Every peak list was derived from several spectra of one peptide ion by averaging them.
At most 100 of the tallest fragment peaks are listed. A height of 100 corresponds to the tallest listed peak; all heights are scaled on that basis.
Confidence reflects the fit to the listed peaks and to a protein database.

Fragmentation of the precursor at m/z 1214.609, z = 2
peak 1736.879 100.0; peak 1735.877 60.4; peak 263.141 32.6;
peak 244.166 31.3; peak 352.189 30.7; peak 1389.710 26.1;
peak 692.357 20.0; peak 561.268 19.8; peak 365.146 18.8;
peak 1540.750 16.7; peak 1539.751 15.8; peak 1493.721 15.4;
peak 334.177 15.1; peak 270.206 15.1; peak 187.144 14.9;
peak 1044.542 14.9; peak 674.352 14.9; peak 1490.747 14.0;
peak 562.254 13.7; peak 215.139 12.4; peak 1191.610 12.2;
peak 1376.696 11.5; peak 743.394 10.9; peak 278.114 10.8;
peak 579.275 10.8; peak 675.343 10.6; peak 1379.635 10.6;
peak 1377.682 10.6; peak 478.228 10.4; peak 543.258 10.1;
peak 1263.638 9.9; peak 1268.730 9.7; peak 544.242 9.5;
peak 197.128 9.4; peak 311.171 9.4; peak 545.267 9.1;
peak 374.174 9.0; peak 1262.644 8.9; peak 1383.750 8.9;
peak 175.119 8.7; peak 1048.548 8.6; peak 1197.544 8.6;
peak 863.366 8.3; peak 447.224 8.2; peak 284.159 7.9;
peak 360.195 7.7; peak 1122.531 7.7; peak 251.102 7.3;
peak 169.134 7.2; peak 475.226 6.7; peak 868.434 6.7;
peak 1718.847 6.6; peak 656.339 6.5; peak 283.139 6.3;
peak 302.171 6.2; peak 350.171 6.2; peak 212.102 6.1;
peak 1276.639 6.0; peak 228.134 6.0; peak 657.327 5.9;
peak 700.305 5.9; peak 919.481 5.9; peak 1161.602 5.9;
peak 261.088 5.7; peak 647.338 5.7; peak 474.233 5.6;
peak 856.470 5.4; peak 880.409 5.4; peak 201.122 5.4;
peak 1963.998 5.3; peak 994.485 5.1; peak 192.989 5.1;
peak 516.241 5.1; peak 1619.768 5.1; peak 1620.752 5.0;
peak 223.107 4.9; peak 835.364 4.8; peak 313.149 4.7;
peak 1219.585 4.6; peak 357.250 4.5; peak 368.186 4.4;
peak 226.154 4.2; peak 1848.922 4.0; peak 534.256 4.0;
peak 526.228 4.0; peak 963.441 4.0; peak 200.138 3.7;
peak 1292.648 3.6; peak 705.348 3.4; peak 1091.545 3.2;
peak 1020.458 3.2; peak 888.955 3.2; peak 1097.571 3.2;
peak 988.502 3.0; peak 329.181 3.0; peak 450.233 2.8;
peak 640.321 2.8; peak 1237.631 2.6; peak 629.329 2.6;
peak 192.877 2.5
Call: TISYNLPVYN[+0.9840]AFGMIEQEIPK 0.99
Modified residues: deamidation on N10; Molecular formula: C112H170N24O34S; Backbone bonds with an ion: 14 of 20; From protein: Curved DNA-binding protein (cbpA, P36659); Stretches of unproven order: T1-I2, P7-V8, G13-M14, E16-E18, P20-K21
Fragment ions:
* 187.144 = a2+
* 197.128 = b2-H2O+
* 215.139 = b2+
* 226.154 = y2-H2O+
* 244.166 = y2+
* 284.159 = b3-H2O+
* 302.171 = b3+
* 357.250 = y3+
* 360.195 = internal-PVY
* 365.146 = internal-SYN
* 374.174 = internal-MIE
* 447.224 = b4-H2O+
* 475.226 = internal-PVYN[+0.9840]
* 478.228 = internal-ISYN
* 561.268 = b5-H2O+
* 562.254 = b5-NH3+
* 579.275 = b5+
* 674.352 = b6-H2O+
* 675.343 = b6-NH3+
* 692.357 = b6+
* 743.394 = y6+
* 856.470 = y7+
* 1044.542 = y9+
* 1191.610 = y10+
* 1219.585 = b11-H2O+
* 1237.631 = b11+
* 1262.644 = y11+
* 1263.638 = y11+ isotope
* 1377.682 = y12+
* 1540.750 = y13+
* 1718.847 = y15-H2O+
* 1736.879 = y15+
* 1963.998 = y17+

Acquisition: Derived from Escherichia coli. Method used for fragmentation: HCD.